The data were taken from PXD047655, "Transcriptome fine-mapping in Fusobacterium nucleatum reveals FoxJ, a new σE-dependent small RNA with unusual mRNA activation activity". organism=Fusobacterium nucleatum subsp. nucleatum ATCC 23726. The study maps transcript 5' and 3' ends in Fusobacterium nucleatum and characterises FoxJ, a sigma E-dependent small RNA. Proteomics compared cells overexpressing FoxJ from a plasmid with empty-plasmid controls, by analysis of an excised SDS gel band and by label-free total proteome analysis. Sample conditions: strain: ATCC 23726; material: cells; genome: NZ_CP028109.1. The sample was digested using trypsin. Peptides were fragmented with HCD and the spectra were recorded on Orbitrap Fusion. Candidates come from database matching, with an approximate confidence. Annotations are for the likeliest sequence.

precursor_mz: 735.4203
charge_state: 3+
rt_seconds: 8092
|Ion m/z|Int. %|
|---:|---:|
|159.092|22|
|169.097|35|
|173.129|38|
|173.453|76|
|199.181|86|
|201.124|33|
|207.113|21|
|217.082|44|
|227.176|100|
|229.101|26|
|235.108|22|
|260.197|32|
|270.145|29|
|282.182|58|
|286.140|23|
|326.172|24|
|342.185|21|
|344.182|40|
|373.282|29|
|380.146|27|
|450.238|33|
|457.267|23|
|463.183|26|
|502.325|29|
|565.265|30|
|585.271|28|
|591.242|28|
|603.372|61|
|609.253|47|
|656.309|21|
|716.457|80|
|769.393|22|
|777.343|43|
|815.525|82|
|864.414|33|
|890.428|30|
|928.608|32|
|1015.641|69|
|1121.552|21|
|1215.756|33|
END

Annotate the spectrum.
| m/z | ion |
|---|---|
| 260.197 | y2 +LK |
| 373.282 | y3 +L |
| 502.325 | y4 +E |
| 603.372 | y5 +T |
| 716.457 | y6 +L |
| 815.525 | y7 +V |
| 928.608 | y8 +L |
| 1015.641 | y9 +S |
| 1215.756 | y11 +SL |
| 217.082 | b2 +TD |
| 380.146 | b3 +Y |
| 609.253 | b5 +TQ |
| 777.343 | b7 +PA |
| 890.428 | b8 +I |
| 463.183 | b4-H2O |
| 591.242 | b5-H2O |
| 169.097 | PA internal |
| 173.129 | SL-CO internal |
| 201.124 | SL internal |
| 282.182 | PAI internal |
| 326.172 | LTE-H2O internal |
| 344.182 | LTE internal |
| 457.267 | LTEL internal |

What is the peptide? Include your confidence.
{"TDYTQPAIVSLSLVLTELLK": "99%"}
Probably mixed in: ILIPMINEAIGIYAEGIASVEGIDTAMK/4 at m/z 733.89, with b2 227.176, y4 450.238, y5 565.265, y8 864.414, y11 1121.552